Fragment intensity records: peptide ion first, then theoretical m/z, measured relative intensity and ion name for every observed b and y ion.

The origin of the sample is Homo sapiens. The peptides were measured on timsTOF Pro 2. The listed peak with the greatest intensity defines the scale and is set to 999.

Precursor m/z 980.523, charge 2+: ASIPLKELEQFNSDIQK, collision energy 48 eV
[388.255,999] "y3"
[610.392,932] "b6"
[739.435,233] "b7"
[851.426,566] "y7"
[852.519,611] "b8"
[979.484,311] "y8"
[981.562,688] "b9"
[1221.611,621] "y10"
[1350.654,699] "y11"

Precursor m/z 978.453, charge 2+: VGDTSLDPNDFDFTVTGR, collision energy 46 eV
[333.188,419] "y3"
[373.172,407] "b4"
[432.257,333] "y4"
[460.204,419] "b5"
[533.304,765] "y5"
[573.288,647] "b6"
[680.373,530] "y6"
[688.315,654] "b7"
[785.368,327] "b8"
[795.400,351] "y7"
[899.411,327] "b9"
[942.468,345] "y8"
[1014.437,345] "b10"
[1057.495,462] "y9"
[1161.506,166] "b11"
[1171.538,561] "y10"
[1268.591,999] "y11"
[1276.533,308] "b12"
[1383.618,290] "y12"
[1423.601,389] "b13"
[1524.649,284] "b14"
[1583.734,111] "y14"

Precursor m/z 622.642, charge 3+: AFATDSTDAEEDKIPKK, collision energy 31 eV
[219.113,274] "b2"
[290.150,293] "b3"
[372.261,207] "y3"
[391.198,34] "b4"
[485.345,285] "y4"
[506.225,218] "b5"
[529.298,390] "y9^2"
[586.812,473] "y10^2"
[613.440,124] "y5"
[637.335,330] "y11^2"
[680.851,323] "y12^2"
[728.466,173] "y6"
[738.365,428] "y13^2"
[788.889,999] "y14^2"
[824.407,811] "y15^2"
[857.509,139] "y7"
[880.368,120] "b9"
[986.552,372] "y8"
[1057.589,71] "y9"
[1172.616,41] "y10"
[1273.663,323] "y11"
[1360.695,165] "y12"

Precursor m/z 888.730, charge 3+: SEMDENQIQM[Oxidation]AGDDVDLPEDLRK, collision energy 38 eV
[217.082,171] "b2"
[463.149,799] "b4"
[592.192,999] "b5"
[686.341,485] "y12^2"
[706.235,695] "b6"
[757.420,285] "y6"
[795.377,685] "y14^2"
[834.293,742] "b7"
[859.407,704] "y15^2"
[947.378,533] "b8"
[985.531,361] "y8"
[1037.000,447] "y18^2"
[1075.436,86] "b9"
[1224.554,828] "y21^2"

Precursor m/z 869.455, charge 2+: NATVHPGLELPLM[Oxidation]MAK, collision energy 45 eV
[523.262,999] "b5"
[706.363,192] "y6"
[790.421,578] "b8"
[1032.547,889] "b10"
[1215.648,706] "y11"
[1389.719,724] "b13"

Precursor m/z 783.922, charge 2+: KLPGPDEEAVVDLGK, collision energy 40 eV
[242.186,999] "b2"
[317.218,663] "y3"
[339.239,635] "b3"
[432.245,583] "y4"
[531.314,452] "y5"
[608.340,460] "b6"
[701.419,233] "y7"
[830.462,438] "y8"
[866.425,467] "b8"
[937.463,379] "b9"
[959.504,561] "y9"
[1036.531,474] "b10"
[1074.531,401] "y10"
[1171.584,343] "y11"
[1228.606,270] "y12"
[1250.626,663] "b12"
[1325.658,438] "y13"
[1363.710,328] "b13"
[1420.732,66] "b14"

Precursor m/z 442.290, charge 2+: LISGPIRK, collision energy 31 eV
[227.175,545] "b2"
[416.298,276] "y3"
[570.372,999] "y5"
[657.404,711] "y6"
[770.488,141] "y7"